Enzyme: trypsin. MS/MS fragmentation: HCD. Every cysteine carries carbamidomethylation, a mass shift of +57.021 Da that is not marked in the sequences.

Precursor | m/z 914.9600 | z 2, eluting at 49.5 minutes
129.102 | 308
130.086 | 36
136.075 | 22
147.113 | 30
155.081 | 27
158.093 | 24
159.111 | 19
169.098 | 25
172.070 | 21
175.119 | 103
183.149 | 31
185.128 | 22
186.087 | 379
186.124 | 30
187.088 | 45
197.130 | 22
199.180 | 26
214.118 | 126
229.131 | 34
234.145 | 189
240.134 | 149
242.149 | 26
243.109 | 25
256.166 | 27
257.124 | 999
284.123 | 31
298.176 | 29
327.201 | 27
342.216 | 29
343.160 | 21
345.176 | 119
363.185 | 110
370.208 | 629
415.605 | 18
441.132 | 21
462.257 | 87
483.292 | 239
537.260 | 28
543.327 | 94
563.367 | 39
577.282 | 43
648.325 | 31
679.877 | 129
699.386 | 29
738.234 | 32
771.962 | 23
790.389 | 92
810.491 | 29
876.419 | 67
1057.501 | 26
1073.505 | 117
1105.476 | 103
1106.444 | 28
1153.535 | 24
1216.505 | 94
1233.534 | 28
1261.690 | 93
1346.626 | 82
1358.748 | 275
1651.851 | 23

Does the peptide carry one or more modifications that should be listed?
Yes, the following: carbamylation on the N-terminus.

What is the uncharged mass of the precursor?
From (m/z − 1.00728) × 2 we get 1827.905 Da.

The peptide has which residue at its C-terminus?
Lysine, K.

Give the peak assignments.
{"y1": 147.113, "y2": 234.145, "y3": 363.185, "y4": 462.257, "y5": 577.282, "y6": 648.325, "y10": 1105.476, "y11": 1233.534, "y12": 1346.626, "b2": 186.087, "b3": 257.124, "b4": 370.208, "b5": 483.292, "y1-H2O": 129.102, "y1-NH3": 130.086, "y3-H2O": 345.176, "y11-NH3": 1216.505, "a2": 158.093, "a3": 229.131, "a4": 342.216, "int AL": 185.128, "int LQ": 242.149, "int QN": 243.109, "int AAL": 256.166}

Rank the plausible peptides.
[Carbamyl]-AAALLLQNDNNADVESK [99%]

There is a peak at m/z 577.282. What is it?
The peak at m/z 577.282 is the ion y5, which here means the last 5 residues (DVESK), charge 1+.

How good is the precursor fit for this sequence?
Using the theoretical m/z of 914.9554, one obtains an error of +5.0 ppm.

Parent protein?
Ankyrin-3 (ANK3, Q12955), residues 217 to 233.

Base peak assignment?
The peak at m/z 257.124 is b3: the first 3 residues (AAA), charge 1+.